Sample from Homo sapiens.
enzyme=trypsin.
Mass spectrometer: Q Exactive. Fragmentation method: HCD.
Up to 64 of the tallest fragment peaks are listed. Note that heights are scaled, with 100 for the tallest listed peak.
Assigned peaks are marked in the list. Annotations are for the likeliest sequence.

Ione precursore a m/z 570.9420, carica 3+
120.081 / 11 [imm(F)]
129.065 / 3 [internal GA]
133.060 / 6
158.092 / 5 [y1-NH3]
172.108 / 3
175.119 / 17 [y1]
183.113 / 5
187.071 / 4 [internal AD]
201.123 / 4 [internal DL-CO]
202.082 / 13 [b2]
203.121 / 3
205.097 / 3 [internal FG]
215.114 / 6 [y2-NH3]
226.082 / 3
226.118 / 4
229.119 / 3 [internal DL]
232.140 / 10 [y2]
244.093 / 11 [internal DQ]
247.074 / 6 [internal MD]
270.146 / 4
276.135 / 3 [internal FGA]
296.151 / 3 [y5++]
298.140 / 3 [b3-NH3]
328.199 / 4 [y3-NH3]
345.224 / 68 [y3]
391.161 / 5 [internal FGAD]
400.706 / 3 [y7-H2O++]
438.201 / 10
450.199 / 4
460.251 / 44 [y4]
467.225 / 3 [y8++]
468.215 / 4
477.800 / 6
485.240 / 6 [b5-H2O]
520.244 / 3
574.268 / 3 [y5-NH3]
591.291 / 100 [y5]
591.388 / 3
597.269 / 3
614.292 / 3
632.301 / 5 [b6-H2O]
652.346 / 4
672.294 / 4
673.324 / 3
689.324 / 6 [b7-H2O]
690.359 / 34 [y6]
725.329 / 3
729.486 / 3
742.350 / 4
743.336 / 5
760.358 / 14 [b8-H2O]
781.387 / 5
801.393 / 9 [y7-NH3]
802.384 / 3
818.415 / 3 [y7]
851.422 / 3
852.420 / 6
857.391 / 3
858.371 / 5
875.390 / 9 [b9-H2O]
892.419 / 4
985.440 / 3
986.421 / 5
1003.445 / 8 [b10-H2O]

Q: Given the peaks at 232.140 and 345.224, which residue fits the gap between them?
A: The gap comes to 113.084. The residue that fits is leucine or isoleucine (L/I), residue mass 113.084.

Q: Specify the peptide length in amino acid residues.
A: Number of residues: 16.

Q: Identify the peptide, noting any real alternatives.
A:
1) SNLTSFGADQVMDLGR (confidence 0.99)

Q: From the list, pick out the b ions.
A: b2.